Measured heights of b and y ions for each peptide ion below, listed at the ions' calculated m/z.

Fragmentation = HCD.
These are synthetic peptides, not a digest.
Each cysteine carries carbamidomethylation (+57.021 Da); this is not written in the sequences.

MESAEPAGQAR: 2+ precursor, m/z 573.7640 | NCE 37
175.119	82	y1
246.156	24	y2
251.640	3	y5++
261.090	217	b2
300.167	78	y6++
348.122	91	b3
374.215	11	y3
419.159	18	b4
431.236	54	y4
502.273	61	y5
548.202	2	b5
599.326	999	y6
728.369	138	y7
799.406	117	y8
886.438	392	y9
1015.480	65	y10

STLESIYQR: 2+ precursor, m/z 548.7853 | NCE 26
175.119	72	y1
189.087	281	b2
302.171	77	b3
303.178	94	y2
333.682	6	y5++
398.203	9	y6++
431.214	137	b4
454.745	204	y7++
466.241	385	y3
505.269	26	y8++
518.246	41	b5
579.325	207	y4
631.330	15	b6
666.357	999	y5
794.393	6	b7
795.400	832	y6
908.484	487	y7
1009.531	6	y8

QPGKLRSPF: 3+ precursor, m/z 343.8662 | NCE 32
166.086	391	y1
263.139	660	y2
350.171	112	y3
374.229	100	y6++
384.230	150	b7++
402.740	150	y7++
432.756	280	b8++
451.266	197	y8++
506.272	664	y4
524.319	141	b5
619.356	999	y5
747.451	91	y6
804.473	525	y7

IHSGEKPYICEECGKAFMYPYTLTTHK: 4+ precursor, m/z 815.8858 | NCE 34
147.113	225	y1
251.150	999	b2
284.172	295	y2
338.182	230	b3
385.219	168	y3
480.761	148	y8++
486.267	220	y4
524.246	147	b5
593.290	78	b10++
599.351	146	y5
652.341	137	b6
700.399	347	y6
863.462	259	y7
930.424	89	b16++
960.515	869	y8
1123.578	235	y9
1254.619	92	y10
1401.687	94	y11

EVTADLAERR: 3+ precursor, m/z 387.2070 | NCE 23
166.114	7	y2++
175.119	24	y1
229.118	20	b2
266.154	13	y4++
322.696	83	y5++
330.166	2	b3
331.220	17	y2
380.209	259	y6++
401.203	2	b4
415.728	364	y7++
460.263	3	y3
466.251	999	y8++
515.786	26	y9++

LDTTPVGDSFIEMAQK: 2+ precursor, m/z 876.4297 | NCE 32
147.113	113	y1
229.118	576	b2
275.171	82	y2
330.166	238	b3
346.208	210	y3
431.214	65	b4
477.242	290	y8++
477.249	290	y4
606.292	300	y5
661.326	621	y12++
711.850	38	y13++
719.376	163	y6
866.444	67	y7
953.476	235	y8
1068.503	74	y9
1125.525	709	y10
1224.593	207	y11
1321.646	999	y12
1422.693	53	y13

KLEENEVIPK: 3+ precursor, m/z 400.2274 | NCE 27
122.586	3	y2++
147.113	140	y1
179.128	17	y3++
228.663	10	y4++
242.186	69	b2
244.166	999	y2
307.661	4	b5++
357.250	419	y3
371.229	80	b3
372.182	38	b6++
456.318	144	y4
500.271	82	b4
535.790	2	y9++
585.361	33	y5
614.314	82	b5
743.357	137	b6
842.425	24	b7

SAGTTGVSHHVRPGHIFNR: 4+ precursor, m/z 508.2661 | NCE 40
159.076	937	b2
175.119	637	y1
216.098	173	b3
317.146	76	b4
411.564	83	y10+++
436.230	185	y3
457.250	119	y11+++
486.260	231	y12+++
498.778	91	y8++
538.290	402	y14+++
548.312	494	y9++
549.314	139	y4
571.973	324	y15+++
581.301	158	b17+++
605.656	138	y16+++
616.842	999	y10++
619.315	229	b18+++
624.663	206	y17+++
661.315	90	b8
685.371	398	y11++
686.373	193	y5
728.887	991	y12++
778.421	165	y13++
806.932	786	y14++
840.448	218	y7
857.456	402	y15++

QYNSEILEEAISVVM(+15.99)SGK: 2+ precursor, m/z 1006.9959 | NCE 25
291.166	236	y3
292.129	123	b2
406.172	86	b3
438.202	305	y4
493.204	86	b4
537.270	583	y5
622.247	241	b5
636.339	117	y6
723.371	949	y7
735.331	487	b6
836.455	375	y8
907.492	374	y9
977.457	95	b8
1036.534	457	y10
1165.577	721	y11
1177.537	249	b10
1278.661	999	y12
1290.621	223	b11
1391.745	506	y13
1520.788	92	y14
1721.863	108	y16